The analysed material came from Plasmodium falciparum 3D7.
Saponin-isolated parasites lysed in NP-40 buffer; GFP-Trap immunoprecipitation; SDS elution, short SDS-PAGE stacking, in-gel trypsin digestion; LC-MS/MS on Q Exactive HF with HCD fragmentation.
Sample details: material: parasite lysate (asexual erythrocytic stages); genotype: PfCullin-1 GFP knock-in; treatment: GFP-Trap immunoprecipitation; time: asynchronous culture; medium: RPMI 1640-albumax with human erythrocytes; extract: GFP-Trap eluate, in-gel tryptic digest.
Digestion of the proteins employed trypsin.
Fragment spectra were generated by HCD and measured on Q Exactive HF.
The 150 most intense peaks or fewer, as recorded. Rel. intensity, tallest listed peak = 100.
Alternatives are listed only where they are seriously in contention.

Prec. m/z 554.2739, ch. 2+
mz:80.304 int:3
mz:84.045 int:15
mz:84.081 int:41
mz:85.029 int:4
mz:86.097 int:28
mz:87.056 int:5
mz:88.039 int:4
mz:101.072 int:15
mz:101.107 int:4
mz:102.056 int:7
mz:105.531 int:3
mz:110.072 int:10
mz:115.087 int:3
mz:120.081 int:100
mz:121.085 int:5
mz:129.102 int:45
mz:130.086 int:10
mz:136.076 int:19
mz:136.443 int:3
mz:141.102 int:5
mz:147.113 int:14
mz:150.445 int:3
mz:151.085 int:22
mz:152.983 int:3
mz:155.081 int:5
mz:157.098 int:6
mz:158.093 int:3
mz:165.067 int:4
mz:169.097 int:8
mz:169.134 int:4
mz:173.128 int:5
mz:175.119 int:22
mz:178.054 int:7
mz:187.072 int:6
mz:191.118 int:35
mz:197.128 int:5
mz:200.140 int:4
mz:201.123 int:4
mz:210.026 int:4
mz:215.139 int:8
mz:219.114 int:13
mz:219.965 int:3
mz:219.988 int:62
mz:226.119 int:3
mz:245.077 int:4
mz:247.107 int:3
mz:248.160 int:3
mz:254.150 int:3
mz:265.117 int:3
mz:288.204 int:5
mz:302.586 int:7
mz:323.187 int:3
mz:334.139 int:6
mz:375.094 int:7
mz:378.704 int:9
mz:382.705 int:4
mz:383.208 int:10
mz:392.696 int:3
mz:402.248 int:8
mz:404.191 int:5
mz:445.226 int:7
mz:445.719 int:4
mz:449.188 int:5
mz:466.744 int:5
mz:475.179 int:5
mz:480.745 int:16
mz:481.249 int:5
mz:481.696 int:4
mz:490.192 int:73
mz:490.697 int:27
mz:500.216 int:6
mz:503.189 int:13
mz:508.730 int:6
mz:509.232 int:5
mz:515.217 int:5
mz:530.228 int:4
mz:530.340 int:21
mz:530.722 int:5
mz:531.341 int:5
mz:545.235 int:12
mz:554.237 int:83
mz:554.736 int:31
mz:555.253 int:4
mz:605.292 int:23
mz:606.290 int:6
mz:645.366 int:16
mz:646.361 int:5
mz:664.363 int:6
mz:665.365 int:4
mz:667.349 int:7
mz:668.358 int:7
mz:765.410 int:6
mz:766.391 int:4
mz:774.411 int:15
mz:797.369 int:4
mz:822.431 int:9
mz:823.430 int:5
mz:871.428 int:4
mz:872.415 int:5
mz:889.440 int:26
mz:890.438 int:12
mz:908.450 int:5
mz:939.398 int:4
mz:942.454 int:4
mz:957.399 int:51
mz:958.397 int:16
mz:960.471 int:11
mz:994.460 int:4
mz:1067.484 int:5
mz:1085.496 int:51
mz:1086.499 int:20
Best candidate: FADEDKNLR (high)
Mods: none
Chemical formula: C47H74N14O17
Theoretical neutral mass: 1106.5356 Da
Backbone bonds with an ion: 8 of 8
Peak annotations:
m/z 84.05: immonium E-H2O
m/z 84.08: immonium K-NH3
m/z 86.10: immonium L/I
m/z 87.06: immonium N
m/z 88.04: immonium D
m/z 101.11: immonium K
m/z 102.06: immonium E
m/z 120.08: immonium F
m/z 121.09: immonium F isotope
m/z 158.09: y1-NH3
m/z 175.12: y1
m/z 191.12: a2
m/z 219.11: b2
m/z 288.20: y2
m/z 323.19: y5 2+
m/z 334.14: b3
m/z 378.70: y6-H2O 2+
m/z 402.25: y3
m/z 445.23: y7 2+
m/z 480.75: y8 2+
m/z 481.25: y8 2+ isotope
m/z 530.34: y4
m/z 531.34: y4 isotope
m/z 645.37: y5
m/z 774.41: y6
m/z 871.43: y7-H2O
m/z 872.42: y7-NH3
m/z 889.44: y7
m/z 890.44: y7 isotope
m/z 942.45: y8-H2O
m/z 960.47: y8